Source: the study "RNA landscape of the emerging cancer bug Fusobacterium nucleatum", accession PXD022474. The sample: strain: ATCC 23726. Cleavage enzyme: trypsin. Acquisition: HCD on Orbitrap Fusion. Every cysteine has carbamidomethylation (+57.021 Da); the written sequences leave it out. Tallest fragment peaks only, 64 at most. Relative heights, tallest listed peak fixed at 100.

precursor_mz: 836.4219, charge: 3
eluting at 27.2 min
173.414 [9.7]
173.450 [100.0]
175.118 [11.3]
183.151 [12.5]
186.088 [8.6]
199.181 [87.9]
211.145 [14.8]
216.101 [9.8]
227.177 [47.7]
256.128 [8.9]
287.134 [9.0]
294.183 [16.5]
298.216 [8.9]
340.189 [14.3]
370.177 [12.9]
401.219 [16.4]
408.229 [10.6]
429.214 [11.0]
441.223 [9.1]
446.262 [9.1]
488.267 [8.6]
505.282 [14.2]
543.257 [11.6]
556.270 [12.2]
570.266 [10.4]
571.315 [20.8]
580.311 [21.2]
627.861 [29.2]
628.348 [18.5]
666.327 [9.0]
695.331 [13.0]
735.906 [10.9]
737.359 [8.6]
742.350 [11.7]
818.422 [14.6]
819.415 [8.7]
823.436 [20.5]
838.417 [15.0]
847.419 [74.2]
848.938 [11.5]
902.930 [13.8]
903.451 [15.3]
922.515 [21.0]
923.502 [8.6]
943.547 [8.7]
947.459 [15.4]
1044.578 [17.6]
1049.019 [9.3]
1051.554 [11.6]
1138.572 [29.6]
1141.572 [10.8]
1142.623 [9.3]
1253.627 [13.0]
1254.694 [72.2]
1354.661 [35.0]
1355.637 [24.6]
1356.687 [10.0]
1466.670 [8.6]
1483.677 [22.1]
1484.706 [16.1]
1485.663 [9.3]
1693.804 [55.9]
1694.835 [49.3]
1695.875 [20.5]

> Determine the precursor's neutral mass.
The neutral mass is 2506.244 Da, from (m/z − 1.00728) × 3.

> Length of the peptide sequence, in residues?
Peptide length = 22 residues.

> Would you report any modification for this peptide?
No.

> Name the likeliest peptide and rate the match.
IIANTTAEPLETDSEVKDEIYR (confidence 99%)

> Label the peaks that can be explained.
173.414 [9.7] ?
173.450 [100.0] ?
175.118 [11.3] y1
183.151 [12.5] int PL-CO
186.088 [8.6] int AN
199.181 [87.9] a2
211.145 [14.8] int PL
216.101 [9.8] ?
227.177 [47.7] b2
256.128 [8.9] ?
287.134 [9.0] int ANT
294.183 [16.5] ?
298.216 [8.9] b3
340.189 [14.3] int EPL
370.177 [12.9] ?
401.219 [16.4] ?
408.229 [10.6] ?
429.214 [11.0] ?
441.223 [9.1] ?
446.262 [9.1] ?
488.267 [8.6] ?
505.282 [14.2] ?
543.257 [11.6] ?
556.270 [12.2] ?
570.266 [10.4] ?
571.315 [20.8] ?
580.311 [21.2] y4
627.861 [29.2] ?
628.348 [18.5] ?
666.327 [9.0] ?
695.331 [13.0] y5
735.906 [10.9] ?
737.359 [8.6] y19+++
742.350 [11.7] y12++
818.422 [14.6] ?
819.415 [8.7] ?
823.436 [20.5] y6
838.417 [15.0] y14-H2O++
847.419 [74.2] y14++
848.938 [11.5] ?
902.930 [13.8] y15-H2O++
903.451 [15.3] ?
922.515 [21.0] y7
923.502 [8.6] ?
943.547 [8.7] ?
947.459 [15.4] y16++
1044.578 [17.6] ?
1049.019 [9.3] ?
1051.554 [11.6] y8
1138.572 [29.6] y9
1141.572 [10.8] ?
1142.623 [9.3] ?
1253.627 [13.0] ?
1254.694 [72.2] ?
1354.661 [35.0] y11
1355.637 [24.6] ?
1356.687 [10.0] ?
1466.670 [8.6] y12-NH3
1483.677 [22.1] y12
1484.706 [16.1] ?
1485.663 [9.3] ?
1693.804 [55.9] y14
1694.835 [49.3] ?
1695.875 [20.5] ?